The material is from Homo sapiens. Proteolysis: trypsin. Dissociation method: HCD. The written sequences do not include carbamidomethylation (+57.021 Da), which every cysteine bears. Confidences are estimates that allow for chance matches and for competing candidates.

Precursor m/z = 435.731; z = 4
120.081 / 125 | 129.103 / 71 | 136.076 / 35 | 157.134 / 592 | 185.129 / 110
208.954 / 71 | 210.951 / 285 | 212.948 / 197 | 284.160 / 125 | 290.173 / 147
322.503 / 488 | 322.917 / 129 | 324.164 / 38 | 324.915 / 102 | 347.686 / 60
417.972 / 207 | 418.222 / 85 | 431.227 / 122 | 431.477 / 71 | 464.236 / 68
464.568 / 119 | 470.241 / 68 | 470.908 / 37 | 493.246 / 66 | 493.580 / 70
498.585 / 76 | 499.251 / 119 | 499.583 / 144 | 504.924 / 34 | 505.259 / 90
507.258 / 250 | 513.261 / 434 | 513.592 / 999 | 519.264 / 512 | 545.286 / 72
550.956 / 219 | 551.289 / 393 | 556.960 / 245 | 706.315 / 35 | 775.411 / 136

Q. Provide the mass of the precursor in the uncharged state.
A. 1738.895 Da, where the mass equals 4 times (m/z − 1.00728).

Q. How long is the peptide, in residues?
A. Residue count: 14.

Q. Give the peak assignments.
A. 290.17: y4²⁺; 347.69: y5²⁺ +D; 284.16: y6³⁺ +R; 322.50: y7³⁺ +D; 470.24: y11³⁺; 519.26: y12³⁺ +F; 556.96: y13³⁺ +L; 417.97: y13⁴⁺; 185.13: b2 +AL; 775.41: b7; 157.13: a2; 431.23: parent-H2O⁴⁺; 431.48: parent-NH3⁴⁺; 120.08: immonium F; 418.22: y13⁴⁺+i

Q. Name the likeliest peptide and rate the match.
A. {"ALFTRGEDRDRFTR": 0.98}